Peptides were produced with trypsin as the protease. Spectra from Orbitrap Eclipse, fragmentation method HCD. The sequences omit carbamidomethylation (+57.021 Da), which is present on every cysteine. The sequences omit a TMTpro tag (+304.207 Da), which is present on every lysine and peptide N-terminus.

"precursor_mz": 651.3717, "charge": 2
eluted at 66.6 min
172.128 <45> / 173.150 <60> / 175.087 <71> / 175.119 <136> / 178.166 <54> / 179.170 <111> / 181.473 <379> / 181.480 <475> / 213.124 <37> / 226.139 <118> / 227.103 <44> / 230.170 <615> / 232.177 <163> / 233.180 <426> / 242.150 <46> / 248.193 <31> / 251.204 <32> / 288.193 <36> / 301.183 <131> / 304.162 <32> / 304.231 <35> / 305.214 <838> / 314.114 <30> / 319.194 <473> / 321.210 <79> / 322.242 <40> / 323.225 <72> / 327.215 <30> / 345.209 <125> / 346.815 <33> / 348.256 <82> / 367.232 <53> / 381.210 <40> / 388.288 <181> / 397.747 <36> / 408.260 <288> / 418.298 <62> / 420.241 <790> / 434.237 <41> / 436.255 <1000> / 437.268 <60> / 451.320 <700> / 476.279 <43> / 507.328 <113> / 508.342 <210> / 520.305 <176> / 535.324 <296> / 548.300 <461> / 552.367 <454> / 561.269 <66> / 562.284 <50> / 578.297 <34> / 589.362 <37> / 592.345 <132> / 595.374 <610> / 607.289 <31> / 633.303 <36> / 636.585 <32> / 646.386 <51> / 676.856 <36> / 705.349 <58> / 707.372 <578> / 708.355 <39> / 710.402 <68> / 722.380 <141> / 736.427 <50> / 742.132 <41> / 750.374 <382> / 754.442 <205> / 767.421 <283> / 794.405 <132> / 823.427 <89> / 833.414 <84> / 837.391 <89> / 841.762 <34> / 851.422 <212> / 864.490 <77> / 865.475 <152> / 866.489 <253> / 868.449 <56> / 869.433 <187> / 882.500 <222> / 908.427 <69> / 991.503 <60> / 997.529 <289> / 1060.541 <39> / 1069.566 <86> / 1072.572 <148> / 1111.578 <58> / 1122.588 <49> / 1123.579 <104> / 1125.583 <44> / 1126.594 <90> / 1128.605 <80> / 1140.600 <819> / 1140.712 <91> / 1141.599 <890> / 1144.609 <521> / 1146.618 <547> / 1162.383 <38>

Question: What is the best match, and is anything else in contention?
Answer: MVGN[+0.9840]SGK
Confidence: almost certain, 99%
Not ruled out: none close

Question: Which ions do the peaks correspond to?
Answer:
  305.214 intact tag
  408.260 a1
  436.255 b1
  451.320 y1
  507.328 a2
  508.342 y2
  535.324 b2
  592.345 b3
  595.374 y3
  707.372 b4
  710.402 y4
  767.421 y5
  794.405 b5
  823.427 a6
  833.414 b6-18
  851.422 b6
  866.489 y6

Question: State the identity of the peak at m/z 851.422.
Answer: For m/z 851.422, the assignment is b6: the first 6 residues (MVGNSG), charge 1+.